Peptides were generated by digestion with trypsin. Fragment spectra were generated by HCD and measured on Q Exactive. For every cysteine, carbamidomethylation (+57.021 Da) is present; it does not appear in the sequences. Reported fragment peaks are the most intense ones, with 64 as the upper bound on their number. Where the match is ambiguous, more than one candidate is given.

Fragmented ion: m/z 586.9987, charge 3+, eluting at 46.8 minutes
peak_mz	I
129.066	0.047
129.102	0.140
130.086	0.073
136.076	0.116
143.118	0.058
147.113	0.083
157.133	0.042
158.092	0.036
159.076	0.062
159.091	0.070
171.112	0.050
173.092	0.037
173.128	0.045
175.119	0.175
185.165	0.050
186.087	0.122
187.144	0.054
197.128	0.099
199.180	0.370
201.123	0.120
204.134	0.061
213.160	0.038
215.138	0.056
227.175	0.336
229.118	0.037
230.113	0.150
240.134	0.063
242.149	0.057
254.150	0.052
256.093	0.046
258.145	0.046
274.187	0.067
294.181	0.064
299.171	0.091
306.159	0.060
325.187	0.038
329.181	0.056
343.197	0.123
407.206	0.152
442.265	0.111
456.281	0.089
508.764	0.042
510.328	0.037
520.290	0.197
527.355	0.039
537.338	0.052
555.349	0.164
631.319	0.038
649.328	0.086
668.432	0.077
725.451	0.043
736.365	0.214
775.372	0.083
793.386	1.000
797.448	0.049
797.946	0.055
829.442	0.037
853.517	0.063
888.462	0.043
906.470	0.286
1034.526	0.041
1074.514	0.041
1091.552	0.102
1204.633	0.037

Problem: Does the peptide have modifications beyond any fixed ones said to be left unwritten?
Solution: No, there is none to report.

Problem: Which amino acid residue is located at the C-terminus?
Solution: Arginine, R.

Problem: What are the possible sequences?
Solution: ILVTGALGQIGSELTMR
How sure: very strong, 99%
Alternative assignments: none

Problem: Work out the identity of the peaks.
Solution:
129.066  int GA
143.118  int LG-28
158.092  y(1)-17
159.076  int TG
171.112  int LG
173.128  int VT-28
175.119  y(1)
185.165  int LV-28
186.087  int GQ
187.144  int LT-28
197.128  int LT-18
199.180  a(2)
201.123  int VT
213.160  int LV
215.138  int LT
227.175  b(2)
230.113  int TGA
240.134  int VTG-18
242.149  int QI
258.145  int VTG
299.171  int LGQ
306.159  y(2)
329.181  int VTGA
343.197  int TGAL
407.206  y(3)
508.764  y(9)-18^2+
520.290  y(4)
527.355  a(6)
537.338  b(6)-18
555.349  b(6)
631.319  y(5)-18
649.328  y(5)
668.432  b(7)
725.451  b(8)
736.365  y(6)
775.372  y(7)-18
793.386  y(7)
853.517  b(9)
888.462  y(8)-18
906.470  y(8)
1034.526  y(9)
1074.514  y(10)-17
1091.552  y(10)
1204.633  y(11)

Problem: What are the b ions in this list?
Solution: b2, b6, b7, b8 and b9.

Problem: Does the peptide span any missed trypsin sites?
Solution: No.